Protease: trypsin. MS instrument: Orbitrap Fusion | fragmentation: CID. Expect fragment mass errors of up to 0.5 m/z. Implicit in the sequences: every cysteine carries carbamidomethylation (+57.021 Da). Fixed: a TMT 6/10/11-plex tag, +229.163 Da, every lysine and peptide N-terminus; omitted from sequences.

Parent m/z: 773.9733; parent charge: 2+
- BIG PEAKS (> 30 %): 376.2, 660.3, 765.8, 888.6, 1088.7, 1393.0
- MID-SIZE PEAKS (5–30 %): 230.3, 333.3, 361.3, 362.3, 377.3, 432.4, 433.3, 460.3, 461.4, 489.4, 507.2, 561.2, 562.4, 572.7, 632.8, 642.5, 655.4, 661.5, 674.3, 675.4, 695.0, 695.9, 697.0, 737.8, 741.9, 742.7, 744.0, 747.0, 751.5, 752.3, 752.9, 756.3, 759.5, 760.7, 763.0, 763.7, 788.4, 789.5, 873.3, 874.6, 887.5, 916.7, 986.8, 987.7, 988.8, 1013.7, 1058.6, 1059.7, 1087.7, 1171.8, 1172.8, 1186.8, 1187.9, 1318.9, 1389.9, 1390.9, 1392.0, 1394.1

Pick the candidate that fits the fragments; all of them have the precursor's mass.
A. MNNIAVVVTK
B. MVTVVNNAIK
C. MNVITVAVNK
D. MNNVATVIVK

B, i.e. MVTVVNNAIK. b and y ions matched: 5 for A, 17 for B, 8 for C and 6 for D.

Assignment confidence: 99%
Assigned peaks: a1 = 333.3, b1 = 361.3, b1 isotope = 362.3, y1 = 376.2, y1 isotope = 377.3, a2 = 432.4, b2 = 460.3, b2 isotope = 461.4, y2 = 489.4, b3 = 561.2, b3 isotope = 562.4, b4-H2O = 642.5, b4 = 660.3, b4 isotope = 661.5, y4 = 674.3, b5 = 759.5, y5 = 788.4, y6 = 887.5, y7 = 986.8, b7 = 987.7, b7 isotope = 988.8, b8 = 1058.6, y8 = 1087.7, b9 = 1171.8, y9 = 1186.8